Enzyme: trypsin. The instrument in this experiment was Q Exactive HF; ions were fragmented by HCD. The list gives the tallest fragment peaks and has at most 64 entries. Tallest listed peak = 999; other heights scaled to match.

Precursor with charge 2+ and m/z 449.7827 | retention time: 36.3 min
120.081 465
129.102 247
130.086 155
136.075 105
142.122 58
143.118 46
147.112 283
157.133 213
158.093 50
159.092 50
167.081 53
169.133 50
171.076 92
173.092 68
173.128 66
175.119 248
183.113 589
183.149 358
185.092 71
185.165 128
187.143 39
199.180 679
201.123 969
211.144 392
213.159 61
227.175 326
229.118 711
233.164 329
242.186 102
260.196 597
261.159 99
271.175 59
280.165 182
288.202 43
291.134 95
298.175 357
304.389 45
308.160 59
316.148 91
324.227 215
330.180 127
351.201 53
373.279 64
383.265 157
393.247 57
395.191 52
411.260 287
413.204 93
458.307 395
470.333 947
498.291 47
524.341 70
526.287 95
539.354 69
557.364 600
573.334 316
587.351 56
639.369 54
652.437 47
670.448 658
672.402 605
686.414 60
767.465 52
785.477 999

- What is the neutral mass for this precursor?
  The m/z less the proton mass (1.00728), all multiplied by 2, is 897.551 Da.

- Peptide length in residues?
  Its length is 8 residues.

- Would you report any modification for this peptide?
  No, there is none to report.

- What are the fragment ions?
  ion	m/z
y1 +K	147.112
y2 +L	260.196
y3 +I	373.279
y4 +P	470.333
y5 +S	557.364
y6 +I	670.448
y7 +D	785.477
b2 +LD	229.118
b5 +ISP	526.287
b6 +I	639.369
y1-H2O	129.102
y1-NH3	130.086
y2-H2O	242.186
y5-H2O	539.354
y6-H2O	652.437
y7-H2O	767.465
a2	201.123
a5	498.291
internal-SP-H2O	167.081
internal-PI-CO	183.149
internal-SP	185.092
internal-IL-CO	199.180
internal-PI	211.144
internal-IL	227.175
internal-ISP-H2O	280.165
internal-ISP	298.175
internal-DIS	316.148
internal-PIL	324.227
internal-ISPI	411.260
internal-DISP	413.204

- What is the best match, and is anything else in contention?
  LDISPILK
Reliability: 0.99

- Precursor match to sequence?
  We calculate m/z 449.7840, so the error is -3.0 ppm.

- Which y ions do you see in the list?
  y1, y2, y3, y4, y5, y6 and y7.

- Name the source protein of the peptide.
  Endonuclease/exonuclease/phosphatase domain-containing protein (PCOR1329_LOCUS85237, A0ABN9YFI1, Prorocentrum cordatum), residues 161 to 168.

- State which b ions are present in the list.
  b2, b5 and b6.